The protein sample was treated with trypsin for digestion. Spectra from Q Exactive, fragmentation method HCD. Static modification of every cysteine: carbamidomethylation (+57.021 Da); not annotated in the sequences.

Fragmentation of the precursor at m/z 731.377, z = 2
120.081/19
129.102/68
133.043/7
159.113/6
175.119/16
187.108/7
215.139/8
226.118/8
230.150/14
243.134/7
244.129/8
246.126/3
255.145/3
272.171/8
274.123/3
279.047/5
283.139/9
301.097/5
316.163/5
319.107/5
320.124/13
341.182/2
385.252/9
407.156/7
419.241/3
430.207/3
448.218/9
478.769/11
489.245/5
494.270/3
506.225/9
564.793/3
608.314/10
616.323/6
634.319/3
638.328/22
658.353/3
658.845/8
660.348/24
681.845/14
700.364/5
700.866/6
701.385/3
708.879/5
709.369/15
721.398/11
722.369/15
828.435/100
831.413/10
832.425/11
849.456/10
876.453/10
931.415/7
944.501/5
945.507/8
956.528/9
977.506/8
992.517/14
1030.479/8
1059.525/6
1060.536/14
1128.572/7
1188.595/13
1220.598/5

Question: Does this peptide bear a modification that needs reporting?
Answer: No.

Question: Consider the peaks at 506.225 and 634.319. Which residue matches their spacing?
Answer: Observed 128.094, residue mass 128.095, matched to lysine (K).

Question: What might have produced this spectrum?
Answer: VSFGDKPAPGSPFR
Match confidence: 98%
Runners-up: none

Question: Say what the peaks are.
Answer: 120.081 is F immonium, 159.113 is a2, 175.119 is y1, 187.108 is b2, 226.118 is APG internal, 244.129 is DK internal, 316.163 is b3-H2O, 320.124 is FGD internal, 341.182 is DKP internal, 407.156 is SFGD internal, 419.241 is y3, 448.218 is FGDK internal, 478.769 is y9(2+), 489.245 is y4-NH3, 506.225 is b5, 564.793 is y11(2+), 634.319 is b6, 638.328 is y12(2+), 660.348 is y6, 681.845 is y13(2+), 722.369 is p-H2O(2+), 828.435 is y8, 956.528 is y9, 1128.572 is y11

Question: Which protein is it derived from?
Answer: Calponin-homology (CH) domain-containing protein (NEMVEDRAFT_v1g239614, A7RNL3), residues 1461 to 1474.

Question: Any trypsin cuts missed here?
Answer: None were missed.

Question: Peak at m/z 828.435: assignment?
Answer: Assignment for m/z 828.435: y8, i.e. the last 8 residues (PAPGSPFR), charge 1+.